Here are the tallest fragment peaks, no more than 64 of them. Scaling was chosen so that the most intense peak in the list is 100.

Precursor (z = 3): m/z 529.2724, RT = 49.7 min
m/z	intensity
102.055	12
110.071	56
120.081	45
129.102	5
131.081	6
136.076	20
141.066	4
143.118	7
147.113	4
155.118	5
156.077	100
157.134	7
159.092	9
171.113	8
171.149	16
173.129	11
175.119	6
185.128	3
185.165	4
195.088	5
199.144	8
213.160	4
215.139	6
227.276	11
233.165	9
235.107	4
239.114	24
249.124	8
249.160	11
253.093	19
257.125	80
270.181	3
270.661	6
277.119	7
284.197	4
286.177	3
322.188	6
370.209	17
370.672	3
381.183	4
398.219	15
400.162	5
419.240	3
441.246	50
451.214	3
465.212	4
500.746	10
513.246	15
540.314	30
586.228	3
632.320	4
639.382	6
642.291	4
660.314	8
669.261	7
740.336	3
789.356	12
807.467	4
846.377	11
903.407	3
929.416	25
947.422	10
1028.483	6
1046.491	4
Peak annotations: 156.077: y1 +H, 257.125: y2 +T, 370.209: y3 +I, 441.246: y4 +A, 540.314: y5 +V, 270.661: y5++, 639.382: y6 +V, 398.219: b3 +FLH, 513.246: b4 +D, 660.314: b5 +F, 789.356: b6 +E, 846.377: b7 +G, 947.422: b8 +T, 1046.491: b9 +V, 239.114: y2-H2O, 929.416: b8-H2O, 465.212: b8-H2O++, 1028.483: b9-H2O, 233.165: a2, 632.320: a5, 143.118: internal VA-CO, 157.134: internal AI-CO, 171.113: internal VA, 171.149: internal VV-CO, 185.128: internal AI, 199.144: internal VV, 215.139: internal IT, 249.124: internal FE-CO, 253.093: internal HD, 270.181: internal VVA, 277.119: internal FE, 284.197: internal VAI, 286.177: internal AIT, 400.162: internal HDF, 102.055: imm. E, 110.071: imm. H, 120.081: imm. F
Sequences that fit:
  FLHDFEGTVVAITH	confident
Mods: none | Formula: C74H108N18O21 | Error: +1.1 ppm | Cleavages seen: 11 of 13 | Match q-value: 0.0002 | Precursor neutral mass: 1584.795 Da | Specificity: one end was not made by the enzyme | Stretches of unproven order: F1-H3

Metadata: The protease used was trypsin. Note that fragmentation was by HCD.